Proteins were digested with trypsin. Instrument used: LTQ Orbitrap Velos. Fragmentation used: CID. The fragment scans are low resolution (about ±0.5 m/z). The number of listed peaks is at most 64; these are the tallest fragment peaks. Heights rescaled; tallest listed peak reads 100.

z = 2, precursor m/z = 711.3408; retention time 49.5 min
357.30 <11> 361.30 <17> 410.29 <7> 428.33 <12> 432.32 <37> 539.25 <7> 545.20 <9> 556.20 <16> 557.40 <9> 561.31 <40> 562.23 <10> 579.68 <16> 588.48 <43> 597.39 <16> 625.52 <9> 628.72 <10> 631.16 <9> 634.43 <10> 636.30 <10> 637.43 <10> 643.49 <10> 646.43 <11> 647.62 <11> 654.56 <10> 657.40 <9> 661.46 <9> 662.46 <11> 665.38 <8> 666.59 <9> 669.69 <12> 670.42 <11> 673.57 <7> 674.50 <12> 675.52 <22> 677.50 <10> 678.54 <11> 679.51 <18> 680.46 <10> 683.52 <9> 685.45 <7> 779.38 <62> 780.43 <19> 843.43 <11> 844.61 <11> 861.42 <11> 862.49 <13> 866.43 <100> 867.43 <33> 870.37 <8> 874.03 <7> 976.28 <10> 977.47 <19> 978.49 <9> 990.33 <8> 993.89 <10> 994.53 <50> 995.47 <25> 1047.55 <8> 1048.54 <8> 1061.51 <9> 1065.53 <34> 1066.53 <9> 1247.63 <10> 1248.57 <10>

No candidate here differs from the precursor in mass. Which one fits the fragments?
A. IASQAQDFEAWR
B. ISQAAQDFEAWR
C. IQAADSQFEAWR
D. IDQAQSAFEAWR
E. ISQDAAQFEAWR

Answer: D

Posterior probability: 99%
Assigned peaks:
mz,ion
361.30,y2
432.32,y3
561.31,y4
779.38,y6
866.43,y7
994.53,y8
1065.53,y9
597.39,y10^2
357.30,b3
428.33,b4
556.20,b5
861.42,b8
990.33,b9
1061.51,b10
1247.63,b11
977.47,y8-NH3
1047.55,y9-H2O
1048.54,y9-NH3
588.48,y10-H2O^2
410.29,b4-H2O
539.25,b5-NH3
843.43,b8-H2O
562.23,y4 iso1
780.43,y6 iso1
867.43,y7 iso1
978.49,y8-NH3 iso1
995.47,y8 iso1
1066.53,y9 iso1